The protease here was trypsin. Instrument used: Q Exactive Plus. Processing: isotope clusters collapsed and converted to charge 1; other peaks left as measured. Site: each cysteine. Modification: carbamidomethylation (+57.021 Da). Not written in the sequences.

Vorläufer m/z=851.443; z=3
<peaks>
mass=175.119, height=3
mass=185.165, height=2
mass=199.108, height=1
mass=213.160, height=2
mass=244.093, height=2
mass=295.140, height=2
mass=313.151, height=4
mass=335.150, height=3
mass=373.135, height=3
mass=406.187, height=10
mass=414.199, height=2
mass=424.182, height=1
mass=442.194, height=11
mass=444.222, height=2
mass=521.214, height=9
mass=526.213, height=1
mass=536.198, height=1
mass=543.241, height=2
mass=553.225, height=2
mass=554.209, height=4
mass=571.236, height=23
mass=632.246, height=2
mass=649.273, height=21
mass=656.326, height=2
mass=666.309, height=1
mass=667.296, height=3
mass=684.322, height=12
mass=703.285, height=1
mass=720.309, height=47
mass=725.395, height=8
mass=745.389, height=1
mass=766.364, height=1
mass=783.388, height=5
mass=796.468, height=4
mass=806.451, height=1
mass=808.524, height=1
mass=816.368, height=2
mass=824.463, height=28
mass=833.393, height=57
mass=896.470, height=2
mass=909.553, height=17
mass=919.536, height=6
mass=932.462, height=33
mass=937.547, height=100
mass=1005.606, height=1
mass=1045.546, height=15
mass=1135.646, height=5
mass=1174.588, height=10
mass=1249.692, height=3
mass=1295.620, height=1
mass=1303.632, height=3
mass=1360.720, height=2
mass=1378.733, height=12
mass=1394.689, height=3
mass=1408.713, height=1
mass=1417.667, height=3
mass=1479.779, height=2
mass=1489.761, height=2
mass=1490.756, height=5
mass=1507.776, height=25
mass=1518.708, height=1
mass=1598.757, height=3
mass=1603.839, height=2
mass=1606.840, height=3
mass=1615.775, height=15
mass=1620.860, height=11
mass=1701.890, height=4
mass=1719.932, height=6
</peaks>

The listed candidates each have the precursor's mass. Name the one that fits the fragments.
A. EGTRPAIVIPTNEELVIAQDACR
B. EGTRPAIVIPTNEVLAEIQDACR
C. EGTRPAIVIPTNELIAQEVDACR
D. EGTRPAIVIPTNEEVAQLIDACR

Option: A; peptide: EGTRPAIVIPTNEELVIAQDACR. Match counts for b and y ions: 23 for A, 17 for B, 16 for C and 19 for D.

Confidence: 99%
Assigned peaks:
ion	m/z
y1	175.119
y2	335.150
y3	406.187
y4	521.214
y5	649.273
y6	720.309
y7	833.393
y8	932.462
y9	1045.546
y10	1174.588
y11	1303.632
y12	1417.667
y14	1615.775
b4	444.222
b7	725.395
b8	824.463
b9	937.547
b11	1135.646
b12	1249.692
b13	1378.733
b14	1507.776
b15	1620.860
b16	1719.932
y5-NH3	632.246
y6-NH3	703.285
y7-NH3	816.368
y14-NH3	1598.757
b8-H2O	806.451
b9-H2O	919.536
b13-H2O	1360.720
b14-H2O	1489.761
b14-NH3	1490.756
b14-H2O^2+	745.389
b15-NH3	1603.839
a8	796.468
a9	909.553
a14	1479.779
int IV-CO	185.165
int PT	199.108
int IV	213.160
int NE	244.093
int PTN-H2O	295.140
int PTN	313.151
int NEE	373.135
int PTNE	442.194
int PTNEE	571.236
int PTNEEL	684.322